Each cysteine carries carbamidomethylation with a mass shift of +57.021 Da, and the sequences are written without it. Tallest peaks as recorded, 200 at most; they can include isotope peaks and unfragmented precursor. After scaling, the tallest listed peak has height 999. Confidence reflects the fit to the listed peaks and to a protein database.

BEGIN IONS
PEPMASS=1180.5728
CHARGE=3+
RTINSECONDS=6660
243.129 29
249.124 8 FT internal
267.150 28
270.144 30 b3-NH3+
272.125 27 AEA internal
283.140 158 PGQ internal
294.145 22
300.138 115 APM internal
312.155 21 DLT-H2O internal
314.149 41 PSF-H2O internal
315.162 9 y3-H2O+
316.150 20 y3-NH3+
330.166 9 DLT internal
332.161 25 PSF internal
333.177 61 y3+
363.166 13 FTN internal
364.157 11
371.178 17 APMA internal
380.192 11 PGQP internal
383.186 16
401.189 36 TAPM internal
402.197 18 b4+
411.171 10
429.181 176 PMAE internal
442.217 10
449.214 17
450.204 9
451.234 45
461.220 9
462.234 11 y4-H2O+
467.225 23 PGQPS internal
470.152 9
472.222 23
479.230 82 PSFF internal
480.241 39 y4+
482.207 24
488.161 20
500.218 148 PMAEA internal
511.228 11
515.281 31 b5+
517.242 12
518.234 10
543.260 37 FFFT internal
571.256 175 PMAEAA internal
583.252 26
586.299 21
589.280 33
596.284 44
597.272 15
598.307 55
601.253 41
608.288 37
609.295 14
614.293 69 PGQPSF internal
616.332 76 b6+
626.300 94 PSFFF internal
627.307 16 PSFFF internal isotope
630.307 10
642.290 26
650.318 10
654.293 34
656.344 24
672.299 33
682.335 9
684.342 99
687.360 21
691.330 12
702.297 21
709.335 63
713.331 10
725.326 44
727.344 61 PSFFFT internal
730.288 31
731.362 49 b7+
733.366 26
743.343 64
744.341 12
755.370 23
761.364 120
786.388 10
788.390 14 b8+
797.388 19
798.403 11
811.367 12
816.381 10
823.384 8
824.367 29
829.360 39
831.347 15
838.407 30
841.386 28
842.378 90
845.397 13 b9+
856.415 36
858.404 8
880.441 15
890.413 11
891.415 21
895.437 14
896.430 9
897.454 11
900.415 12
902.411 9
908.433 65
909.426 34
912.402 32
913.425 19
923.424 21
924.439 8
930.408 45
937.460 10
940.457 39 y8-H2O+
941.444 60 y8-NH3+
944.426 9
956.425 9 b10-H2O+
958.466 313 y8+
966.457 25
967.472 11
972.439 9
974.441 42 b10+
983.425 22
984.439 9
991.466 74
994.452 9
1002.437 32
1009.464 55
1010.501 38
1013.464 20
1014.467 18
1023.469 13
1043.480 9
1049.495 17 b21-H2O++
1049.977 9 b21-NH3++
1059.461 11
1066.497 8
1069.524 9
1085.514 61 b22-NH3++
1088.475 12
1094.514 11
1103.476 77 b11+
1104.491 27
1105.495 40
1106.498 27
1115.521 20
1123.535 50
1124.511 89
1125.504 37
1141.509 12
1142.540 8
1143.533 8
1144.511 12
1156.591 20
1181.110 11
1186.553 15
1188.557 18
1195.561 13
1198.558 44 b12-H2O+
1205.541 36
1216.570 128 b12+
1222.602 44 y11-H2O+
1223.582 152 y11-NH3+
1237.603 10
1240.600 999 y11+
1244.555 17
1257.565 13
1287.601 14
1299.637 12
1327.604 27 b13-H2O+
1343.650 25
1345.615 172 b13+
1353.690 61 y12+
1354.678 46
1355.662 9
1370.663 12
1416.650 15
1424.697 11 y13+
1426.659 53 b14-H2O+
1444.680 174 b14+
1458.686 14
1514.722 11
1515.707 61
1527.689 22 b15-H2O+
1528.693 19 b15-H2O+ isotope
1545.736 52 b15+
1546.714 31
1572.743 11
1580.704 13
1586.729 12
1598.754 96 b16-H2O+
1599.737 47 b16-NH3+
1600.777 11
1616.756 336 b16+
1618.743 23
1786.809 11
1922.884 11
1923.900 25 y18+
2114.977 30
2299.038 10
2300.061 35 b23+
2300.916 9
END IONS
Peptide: TGKDLTN(+0.98)GGEEIEVTAPMAEAALPGQPSFFFTNV
Confidence: 0.90
Molecular formula: C157H239N37O54S | Theoretical neutral mass: 3538.6814 Da | Error: +4.3 ppm | Cleavages seen: 19 of 33 | Protein: leucine--tRNA ligase (SMACR_08166, A0A8S8ZKG9) | Organism: Sordaria macrospora | Observed mass: 3538.697 Da | Stretches of unproven order: T1-D4, P17-A21, P24-Q26, P27-F30, T32-V34

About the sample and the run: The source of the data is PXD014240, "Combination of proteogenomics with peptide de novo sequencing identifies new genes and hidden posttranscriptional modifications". The sample was sourced from Sordaria macrospora. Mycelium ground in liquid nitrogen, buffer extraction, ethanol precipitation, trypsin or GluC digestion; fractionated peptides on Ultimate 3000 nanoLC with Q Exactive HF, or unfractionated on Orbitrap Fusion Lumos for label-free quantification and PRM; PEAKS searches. Conditions of this sample: strain: R19027 (wild type); genotype: wild type; genome: PRJNA391581; material: mycelium; time: 7 days; medium: BMM liquid medium; method: trypsin digestion, pH 8. Protein cleavage by trypsin.